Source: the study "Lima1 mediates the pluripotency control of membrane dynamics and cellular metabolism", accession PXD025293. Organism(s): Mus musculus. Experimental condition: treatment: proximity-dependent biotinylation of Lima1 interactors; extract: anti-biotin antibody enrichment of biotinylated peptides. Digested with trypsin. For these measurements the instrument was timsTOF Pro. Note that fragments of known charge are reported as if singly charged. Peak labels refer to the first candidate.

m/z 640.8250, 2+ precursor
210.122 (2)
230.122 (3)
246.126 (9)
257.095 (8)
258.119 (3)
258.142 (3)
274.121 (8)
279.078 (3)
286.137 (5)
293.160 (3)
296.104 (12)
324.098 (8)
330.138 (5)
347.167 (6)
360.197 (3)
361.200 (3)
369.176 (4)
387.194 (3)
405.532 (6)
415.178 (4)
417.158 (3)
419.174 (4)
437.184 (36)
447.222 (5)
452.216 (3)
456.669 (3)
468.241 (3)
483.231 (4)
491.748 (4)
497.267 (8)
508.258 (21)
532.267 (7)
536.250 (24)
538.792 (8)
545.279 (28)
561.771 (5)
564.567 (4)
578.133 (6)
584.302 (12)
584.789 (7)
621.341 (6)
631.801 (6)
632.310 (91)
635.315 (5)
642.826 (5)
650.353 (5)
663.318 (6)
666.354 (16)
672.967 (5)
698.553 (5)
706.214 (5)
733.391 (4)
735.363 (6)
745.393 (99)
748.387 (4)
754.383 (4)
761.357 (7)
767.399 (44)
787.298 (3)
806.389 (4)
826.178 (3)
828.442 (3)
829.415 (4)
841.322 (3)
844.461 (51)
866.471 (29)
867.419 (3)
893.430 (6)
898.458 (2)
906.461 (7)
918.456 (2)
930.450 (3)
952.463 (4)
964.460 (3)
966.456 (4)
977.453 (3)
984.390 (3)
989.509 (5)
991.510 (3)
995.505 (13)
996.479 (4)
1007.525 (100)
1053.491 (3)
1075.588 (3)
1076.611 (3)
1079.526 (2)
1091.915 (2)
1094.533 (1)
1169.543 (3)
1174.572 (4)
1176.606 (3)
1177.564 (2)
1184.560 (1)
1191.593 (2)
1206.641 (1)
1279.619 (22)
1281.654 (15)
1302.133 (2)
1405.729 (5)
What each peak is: 360.197 [y3 +GQR] | 545.279 [y5 +GQ] | 632.310 [y6 +S] | 745.393 [y7 +I] | 844.461 [y8 +V] | 1007.525 [y9 +Y] | 274.121 [b2 +LC(+57.02)] | 437.184 [b3 +Y] | 536.250 [b4 +V] | 989.509 [y9-H2O] | 419.174 [b3-H2O] | 246.126 [a2] | 508.258 [a4] | 258.142 [internal ISG] | 296.104 [internal C(+57.02)Y-CO] | 324.098 [internal C(+57.02)Y] | 330.138 [internal SGQG]
Peptide call: LC(+57.02)YVISGQGQR
Est. probability: 99%
Alternatives: -
Modifications: carbamidomethylation on C2; Molecular formula: C54H89N17O17S; Explained intensity: 53%; Backbone bonds with an ion: 6 of 10; Protein match: Microtubule-associated protein 1S (Map1s, Q8C052); Location: 888-898; Neutral mass: 1279.635 Da; Peptide ends: one end was not made by the enzyme; Stretches of unproven order: L1-C2, G7-Q8, G9-R11